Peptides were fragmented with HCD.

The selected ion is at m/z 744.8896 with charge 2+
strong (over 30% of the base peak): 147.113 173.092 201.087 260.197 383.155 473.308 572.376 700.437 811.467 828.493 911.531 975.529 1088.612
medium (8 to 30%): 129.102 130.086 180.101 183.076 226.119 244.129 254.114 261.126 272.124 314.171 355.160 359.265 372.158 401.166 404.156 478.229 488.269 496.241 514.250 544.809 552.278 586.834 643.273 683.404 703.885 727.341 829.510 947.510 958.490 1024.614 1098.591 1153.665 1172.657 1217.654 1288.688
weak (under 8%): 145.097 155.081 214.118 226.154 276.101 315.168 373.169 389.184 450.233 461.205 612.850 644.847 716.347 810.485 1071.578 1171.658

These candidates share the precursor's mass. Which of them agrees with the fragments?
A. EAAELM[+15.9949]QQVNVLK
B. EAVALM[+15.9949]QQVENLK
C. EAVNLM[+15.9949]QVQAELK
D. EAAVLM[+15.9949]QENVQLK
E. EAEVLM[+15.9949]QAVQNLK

Candidate A: EAAELM[+15.9949]QQVNVLK. Matches among the b and y ions: 18 for A, 5 for B, 5 for C, 7 for D and 6 for E.

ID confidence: very strong, 99%
Ion assignments: 129.102 is y1-H2O; 130.086 is y1-NH3; 147.113 is y1; 173.092 is a2; 183.076 is b2-H2O; 201.087 is b2; 214.118 is internal VN; 244.129 is a3; 254.114 is b3-H2O; 260.197 is y2; 261.126 is internal LM[+15.9949]; 272.124 is b3; 276.101 is internal M[+15.9949]Q; 314.171 is internal AEL; 359.265 is y3; 373.169 is a4; 383.155 is b4-H2O; 389.184 is internal LM[+15.9949]Q; 401.166 is b4; 404.156 is internal M[+15.9949]QQ; 461.205 is internal AELM[+15.9949]; 473.308 is y4; 488.269 is y8^2+; 496.241 is b5-H2O; 514.250 is b5; 544.809 is y9^2+; 572.376 is y5; 612.850 is y11-CH4SO^2+; 643.273 is b6-H2O; 644.847 is y11^2+; 683.404 is y6-NH3; 700.437 is y6; 811.467 is y7-NH3; 828.493 is y7; 911.531 is y8-CH4SO; 975.529 is y8; 1024.614 is y9-CH4SO; 1071.578 is y9-NH3; 1088.612 is y9; 1217.654 is y10; 1288.688 is y11